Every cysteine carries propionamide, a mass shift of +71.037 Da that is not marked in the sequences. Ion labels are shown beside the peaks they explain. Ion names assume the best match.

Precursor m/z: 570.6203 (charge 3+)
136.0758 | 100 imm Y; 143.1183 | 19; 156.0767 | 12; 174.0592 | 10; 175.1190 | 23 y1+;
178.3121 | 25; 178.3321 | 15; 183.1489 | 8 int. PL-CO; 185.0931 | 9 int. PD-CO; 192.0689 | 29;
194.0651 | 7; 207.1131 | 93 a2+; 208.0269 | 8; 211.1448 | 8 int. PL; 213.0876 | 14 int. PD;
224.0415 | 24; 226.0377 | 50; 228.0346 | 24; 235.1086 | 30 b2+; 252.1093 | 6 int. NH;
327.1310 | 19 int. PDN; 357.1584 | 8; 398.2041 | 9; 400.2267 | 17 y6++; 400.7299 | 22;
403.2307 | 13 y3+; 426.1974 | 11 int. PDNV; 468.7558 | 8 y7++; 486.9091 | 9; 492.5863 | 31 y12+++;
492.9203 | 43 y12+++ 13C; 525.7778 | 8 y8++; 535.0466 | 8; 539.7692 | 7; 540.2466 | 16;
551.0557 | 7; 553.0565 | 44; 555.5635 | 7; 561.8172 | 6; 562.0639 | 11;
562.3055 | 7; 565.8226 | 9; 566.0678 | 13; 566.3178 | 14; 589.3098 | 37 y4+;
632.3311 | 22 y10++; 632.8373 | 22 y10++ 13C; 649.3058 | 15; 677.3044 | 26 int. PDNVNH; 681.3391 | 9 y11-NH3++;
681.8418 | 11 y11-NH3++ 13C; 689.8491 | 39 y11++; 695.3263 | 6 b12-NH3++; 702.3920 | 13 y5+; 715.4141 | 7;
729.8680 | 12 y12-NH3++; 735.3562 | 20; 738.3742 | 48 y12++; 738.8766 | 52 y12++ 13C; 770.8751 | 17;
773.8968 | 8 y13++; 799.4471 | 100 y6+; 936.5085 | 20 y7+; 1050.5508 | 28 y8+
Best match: YAPDNVNHPLWVER (confident, 99%)
PTMs: none
Calculated monoisotopic mass: 1708.8322 Da
Precursor error: +4.0 ppm
Intensity explained: 65%
Backbone bonds with an ion: 11 of 13
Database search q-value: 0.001
Observed mass: 1708.839 Da
Termini: one end was not made by the enzyme

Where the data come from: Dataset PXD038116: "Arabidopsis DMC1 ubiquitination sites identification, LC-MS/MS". The sample: organism: Arabidopsis thaliana; material: recombinant DMC1 protein purified from Escherichia coli; treatment: in vitro ubiquitination assay. Proteins were proteolysed with trypsin. Instrument = Orbitrap Fusion Lumos.